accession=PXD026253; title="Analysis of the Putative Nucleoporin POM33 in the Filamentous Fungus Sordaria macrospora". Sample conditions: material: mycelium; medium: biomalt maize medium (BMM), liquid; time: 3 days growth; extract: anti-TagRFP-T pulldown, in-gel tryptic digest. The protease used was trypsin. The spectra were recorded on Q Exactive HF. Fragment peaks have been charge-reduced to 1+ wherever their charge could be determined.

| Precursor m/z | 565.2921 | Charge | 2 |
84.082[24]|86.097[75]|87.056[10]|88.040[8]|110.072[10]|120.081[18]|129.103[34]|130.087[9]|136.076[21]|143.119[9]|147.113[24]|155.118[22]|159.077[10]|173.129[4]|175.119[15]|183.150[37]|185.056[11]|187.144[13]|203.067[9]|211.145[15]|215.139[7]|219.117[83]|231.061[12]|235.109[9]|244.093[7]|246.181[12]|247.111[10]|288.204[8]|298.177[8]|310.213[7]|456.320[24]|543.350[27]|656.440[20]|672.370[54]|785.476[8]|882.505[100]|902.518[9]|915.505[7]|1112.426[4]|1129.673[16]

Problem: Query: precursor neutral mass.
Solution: Using (m/z − 1.00728) × 2, the mass is 1128.570 Da.

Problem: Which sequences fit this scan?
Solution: DDNELSPIVK (confidence 99%)

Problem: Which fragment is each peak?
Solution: imm. L/I = 86.097, internal-PI-28 = 183.150, y1-18 = 129.103, y5 = 543.350, y1 = 147.113, imm. K-17 = 84.082, y4 = 456.320, y6 = 656.440, internal-PI = 211.145, y2 = 246.181, b2 = 231.061, imm. N = 87.056, y1-17 = 130.087, a2 = 203.067, a1 = 88.040, y7 = 785.476, internal-LSP = 298.177, internal-NE = 244.093, internal-PIV = 310.213

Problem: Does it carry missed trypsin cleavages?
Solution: The peptide contains none.

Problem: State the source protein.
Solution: Uncharacterized protein (SMACR_01307, A0A8S8ZYY2), residues 14 to 23.

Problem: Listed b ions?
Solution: b2.